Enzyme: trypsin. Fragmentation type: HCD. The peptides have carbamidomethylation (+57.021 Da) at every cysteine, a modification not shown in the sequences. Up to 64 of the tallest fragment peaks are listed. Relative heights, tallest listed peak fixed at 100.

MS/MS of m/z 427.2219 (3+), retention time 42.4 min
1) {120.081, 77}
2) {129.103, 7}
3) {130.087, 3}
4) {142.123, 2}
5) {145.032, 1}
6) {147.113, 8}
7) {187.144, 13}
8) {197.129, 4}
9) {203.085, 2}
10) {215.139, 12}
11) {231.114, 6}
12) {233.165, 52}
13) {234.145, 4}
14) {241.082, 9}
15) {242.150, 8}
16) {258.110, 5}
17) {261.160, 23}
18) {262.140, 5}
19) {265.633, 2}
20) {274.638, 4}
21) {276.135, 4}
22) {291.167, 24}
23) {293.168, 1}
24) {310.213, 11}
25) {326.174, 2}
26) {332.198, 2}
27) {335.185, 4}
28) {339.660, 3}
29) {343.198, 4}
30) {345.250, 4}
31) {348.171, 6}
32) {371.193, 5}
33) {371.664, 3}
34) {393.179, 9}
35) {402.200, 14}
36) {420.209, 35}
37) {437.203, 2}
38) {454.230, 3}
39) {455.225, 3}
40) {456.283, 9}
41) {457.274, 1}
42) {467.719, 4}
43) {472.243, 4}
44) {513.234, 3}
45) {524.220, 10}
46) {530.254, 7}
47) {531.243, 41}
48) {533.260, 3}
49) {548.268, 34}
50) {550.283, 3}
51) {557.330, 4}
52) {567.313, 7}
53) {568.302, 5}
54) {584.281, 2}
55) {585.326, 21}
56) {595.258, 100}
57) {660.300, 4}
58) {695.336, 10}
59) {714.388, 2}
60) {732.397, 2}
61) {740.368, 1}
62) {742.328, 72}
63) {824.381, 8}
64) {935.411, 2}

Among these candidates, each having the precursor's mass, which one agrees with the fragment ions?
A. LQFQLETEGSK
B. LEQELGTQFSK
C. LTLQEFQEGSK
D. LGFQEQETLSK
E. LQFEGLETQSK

The peptide is LTLQEFQEGSK (C).

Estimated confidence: 99%
Peak assignments: imm F = 120.081, y1-H2O = 129.103, y1-NH3 = 130.087, y1 = 147.113, a2 = 187.144, b2-H2O = 197.129, b2 = 215.139, y2 = 234.145, int(LQ) = 242.150, int(QE) = 258.110, y5-H2O(2+) = 265.633, y5(2+) = 274.638, int(FQ) = 276.135, y3 = 291.167, b3-H2O = 310.213, y6-NH3(2+) = 339.660, int(TLQ) = 343.198, y6(2+) = 348.171, int(LQE) = 371.193, y4-H2O = 402.200, y4 = 420.209, b4 = 456.283, y8-H2O(2+) = 467.719, int(TLQE) = 472.243, y5-H2O = 530.254, y5-NH3 = 531.243, y9(2+) = 533.260, y5 = 548.268, a5 = 557.330, b5-H2O = 567.313, b5-NH3 = 568.302, b5 = 585.326, y6 = 695.336, b6-H2O = 714.388, b6 = 732.397, y7 = 824.381, y8-NH3 = 935.411